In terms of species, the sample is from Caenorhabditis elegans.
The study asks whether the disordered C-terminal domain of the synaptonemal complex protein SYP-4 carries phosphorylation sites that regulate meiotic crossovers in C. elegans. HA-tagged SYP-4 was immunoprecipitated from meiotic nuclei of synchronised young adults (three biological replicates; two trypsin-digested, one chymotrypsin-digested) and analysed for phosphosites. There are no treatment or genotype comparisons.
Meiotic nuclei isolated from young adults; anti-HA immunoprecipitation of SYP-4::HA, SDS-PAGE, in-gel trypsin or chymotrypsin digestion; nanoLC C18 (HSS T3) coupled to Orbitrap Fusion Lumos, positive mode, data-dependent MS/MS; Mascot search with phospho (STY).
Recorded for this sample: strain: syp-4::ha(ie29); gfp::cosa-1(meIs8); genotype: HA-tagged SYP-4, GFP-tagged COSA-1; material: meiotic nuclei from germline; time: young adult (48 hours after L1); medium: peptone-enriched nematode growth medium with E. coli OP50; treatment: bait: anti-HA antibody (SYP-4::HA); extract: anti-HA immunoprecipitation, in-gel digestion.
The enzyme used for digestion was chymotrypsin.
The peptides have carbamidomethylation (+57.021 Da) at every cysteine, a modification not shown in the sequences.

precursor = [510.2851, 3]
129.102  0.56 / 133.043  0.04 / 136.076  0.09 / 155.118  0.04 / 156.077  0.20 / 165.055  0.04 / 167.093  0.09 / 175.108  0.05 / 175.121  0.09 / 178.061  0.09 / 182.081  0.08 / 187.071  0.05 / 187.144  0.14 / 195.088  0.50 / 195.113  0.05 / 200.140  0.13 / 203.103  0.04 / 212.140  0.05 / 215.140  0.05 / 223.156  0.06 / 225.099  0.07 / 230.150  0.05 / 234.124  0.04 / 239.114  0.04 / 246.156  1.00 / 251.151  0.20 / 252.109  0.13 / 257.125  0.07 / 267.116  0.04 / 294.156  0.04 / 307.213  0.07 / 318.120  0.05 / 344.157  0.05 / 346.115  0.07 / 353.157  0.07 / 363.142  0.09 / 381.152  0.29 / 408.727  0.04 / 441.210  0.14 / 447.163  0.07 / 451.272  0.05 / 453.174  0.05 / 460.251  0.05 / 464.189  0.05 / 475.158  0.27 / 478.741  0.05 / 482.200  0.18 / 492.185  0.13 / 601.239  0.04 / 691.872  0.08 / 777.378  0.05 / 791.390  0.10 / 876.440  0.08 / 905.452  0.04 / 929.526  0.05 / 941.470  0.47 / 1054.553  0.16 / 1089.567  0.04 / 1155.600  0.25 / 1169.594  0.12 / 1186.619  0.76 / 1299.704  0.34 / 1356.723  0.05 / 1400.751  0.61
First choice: KTIPGRVSTEVDAR
Estimated confidence: confident, 99%
Modified residues: none
Elemental formula: C64H113N21O22
Error: -2.2 ppm
Share of listed intensity explained: 37%
Backbone bonds with an ion: 9 of 13
Protein: Transaldolase (tald-1, Q966C7)
Residues: 86-99
Order not fixed by the main ion series: G5-R6, S8-E10, V11-D12
Marked peaks: {"y1": 175.121, "b2-H2O": 212.140, "b2": 230.150, "y2": 246.156, "y3-NH3": 344.157, "y4": 460.251, "y13-H2O++": 691.872, "y7": 777.378, "y8": 876.440, "y10": 1089.567, "y11-NH3": 1169.594, "y11": 1186.619, "y12": 1299.704, "y13": 1400.751}